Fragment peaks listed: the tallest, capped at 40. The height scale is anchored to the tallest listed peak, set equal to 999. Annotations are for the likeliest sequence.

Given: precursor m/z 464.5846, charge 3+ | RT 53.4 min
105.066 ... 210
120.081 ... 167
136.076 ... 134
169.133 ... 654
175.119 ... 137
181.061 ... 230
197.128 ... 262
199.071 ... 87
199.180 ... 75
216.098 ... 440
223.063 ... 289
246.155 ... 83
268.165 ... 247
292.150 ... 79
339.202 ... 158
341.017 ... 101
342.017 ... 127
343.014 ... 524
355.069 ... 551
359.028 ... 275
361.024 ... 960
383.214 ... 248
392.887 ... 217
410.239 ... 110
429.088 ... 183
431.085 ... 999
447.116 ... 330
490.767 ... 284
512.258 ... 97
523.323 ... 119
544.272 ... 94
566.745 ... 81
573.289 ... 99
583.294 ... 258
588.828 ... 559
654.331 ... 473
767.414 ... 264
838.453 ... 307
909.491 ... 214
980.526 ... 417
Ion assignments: 175.119: y1; 246.155: y2; 383.214: y3; 512.258: y4; 583.294: y5; 292.150: y5^2+; 654.331: y6; 767.414: y7; 838.453: y8; 909.491: y9; 980.526: y10; 490.767: y10^2+; 588.828: y12^2+; 392.887: y12^3+; 216.098: b2; 199.071: b2-NH3; 268.165: int. PVA; 339.202: int. PVAA; 410.239: int. PVAAA; 523.323: int. PVAAAL
Possible peptides:
#1 SQPVAAALAAEHAR: secure, 99%
Modified residues: none; Chemical formula: C59H98N20O19; Calculated monoisotopic mass: 1390.7317 Da; Bond coverage: 11 of 13; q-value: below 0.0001; Neutral mass: 1390.732 Da; Stretches of unproven order: S1-Q2, P3-V4

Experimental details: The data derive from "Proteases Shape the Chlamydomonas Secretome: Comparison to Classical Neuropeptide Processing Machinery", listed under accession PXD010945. Organism(s): Chlamydomonas reinhardtii. Experimental condition: material: soluble secretome of mating gametes; extract: SDS-PAGE gel slice, tryptic digest. The enzyme used for digestion was trypsin. Note that the instrument was Orbitrap Fusion.